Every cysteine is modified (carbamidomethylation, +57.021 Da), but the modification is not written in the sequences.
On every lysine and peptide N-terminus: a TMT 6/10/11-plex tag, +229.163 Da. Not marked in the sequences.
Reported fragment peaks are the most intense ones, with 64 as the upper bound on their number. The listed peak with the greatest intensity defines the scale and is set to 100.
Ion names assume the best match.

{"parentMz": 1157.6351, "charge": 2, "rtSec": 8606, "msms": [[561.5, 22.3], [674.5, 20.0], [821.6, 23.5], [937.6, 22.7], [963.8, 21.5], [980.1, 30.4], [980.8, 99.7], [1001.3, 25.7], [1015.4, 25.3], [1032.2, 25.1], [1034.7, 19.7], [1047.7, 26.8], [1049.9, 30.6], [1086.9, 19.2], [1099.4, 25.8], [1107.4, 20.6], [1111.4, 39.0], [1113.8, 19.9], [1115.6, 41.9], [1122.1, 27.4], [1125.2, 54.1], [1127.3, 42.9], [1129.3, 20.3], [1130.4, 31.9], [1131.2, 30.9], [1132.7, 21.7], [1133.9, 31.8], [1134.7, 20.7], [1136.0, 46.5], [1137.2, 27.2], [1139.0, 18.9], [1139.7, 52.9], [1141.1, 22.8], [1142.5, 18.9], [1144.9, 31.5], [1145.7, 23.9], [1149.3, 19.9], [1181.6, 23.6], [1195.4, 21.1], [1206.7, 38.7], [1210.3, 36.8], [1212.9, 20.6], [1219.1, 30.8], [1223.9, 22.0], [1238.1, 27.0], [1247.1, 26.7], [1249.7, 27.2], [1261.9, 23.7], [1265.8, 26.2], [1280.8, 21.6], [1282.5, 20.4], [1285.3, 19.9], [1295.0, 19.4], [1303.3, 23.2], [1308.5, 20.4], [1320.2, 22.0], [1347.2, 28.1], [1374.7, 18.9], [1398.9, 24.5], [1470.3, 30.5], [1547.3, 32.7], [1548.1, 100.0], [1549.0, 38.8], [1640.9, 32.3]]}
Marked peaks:
y6 937.6
y9 1265.8
y12 1640.9
b3 561.5
b4 674.5
b5 821.6
b7 1049.9
b9 1249.7
y7-H2O 1047.7
Best hit: IAFIFNNLSQSNMTQK (confidence 0.90)
Molecular formula: C98[13C]8H170N24[15N]2O29S
Species: Homo sapiens
Neutral mass: 2313.256 Da
Residues the ladder does not order: I1-F3, L8-S9, S11-K16

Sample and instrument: Organism: Homo sapiens. The proteins were cleaved with trypsin. How were the spectra acquired? On Orbitrap Fusion, using CID. Fragment masses are of low resolution, good to about 0.5 m/z.